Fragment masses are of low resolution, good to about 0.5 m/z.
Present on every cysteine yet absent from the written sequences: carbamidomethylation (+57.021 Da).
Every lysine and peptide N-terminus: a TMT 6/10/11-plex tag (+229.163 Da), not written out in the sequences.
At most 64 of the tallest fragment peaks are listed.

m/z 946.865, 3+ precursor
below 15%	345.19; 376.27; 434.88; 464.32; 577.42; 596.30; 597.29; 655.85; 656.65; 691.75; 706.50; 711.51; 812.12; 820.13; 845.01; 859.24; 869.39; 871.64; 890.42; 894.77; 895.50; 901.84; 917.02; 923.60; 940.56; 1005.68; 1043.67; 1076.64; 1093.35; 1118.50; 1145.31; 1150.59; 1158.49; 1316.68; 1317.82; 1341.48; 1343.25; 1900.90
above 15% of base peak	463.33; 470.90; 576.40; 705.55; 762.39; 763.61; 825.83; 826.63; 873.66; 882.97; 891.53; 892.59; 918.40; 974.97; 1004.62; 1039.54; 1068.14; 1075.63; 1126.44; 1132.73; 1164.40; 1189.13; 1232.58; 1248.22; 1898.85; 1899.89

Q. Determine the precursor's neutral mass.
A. (m/z − 1.00728) × 3 = 2837.573 Da.

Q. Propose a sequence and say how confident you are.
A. DGGRIPDPLCVIQIALEGEISK
ID confidence: 0.99

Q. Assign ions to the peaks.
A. 376.27 y1, 463.33 y2, 576.40 y3, 762.39 y5, 891.53 y6, 1004.62 y7, 1075.63 y8, 1316.68 y10, 845.01 y13^2+, 901.84 y14^2+, 1898.85 y15, 345.19 b1, 940.56 b7, 470.90 b7^2+, 1150.59 b9, 655.85 b10^2+, 825.83 b13^2+, 882.97 b14^2+, 918.40 b15^2+, 974.97 b16^2+, 1039.54 b17^2+, 1189.13 b20^2+, 1232.58 b21^2+, 711.51 b5-NH3, 923.60 b7-NH3, 705.55 y4 or b11^2+, 873.66 b14-H2O^2+ or y6-H2O, 464.32 y2 isotope, 577.42 y3 isotope, 892.59 y6 isotope, 1005.68 y7 isotope, 1076.64 y8 isotope, 1317.82 y10 isotope, 1899.89 y15 isotope

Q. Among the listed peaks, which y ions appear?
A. y1, y2, y3, y5, y6, y7, y8, y10, y13, y14 and y15.

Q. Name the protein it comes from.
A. RNA cytidine acetyltransferase (KRE33, P53914), residues 575 to 596.

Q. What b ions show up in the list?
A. b1, b7, b9, b10, b13, b14, b15, b16, b17, b20 and b21.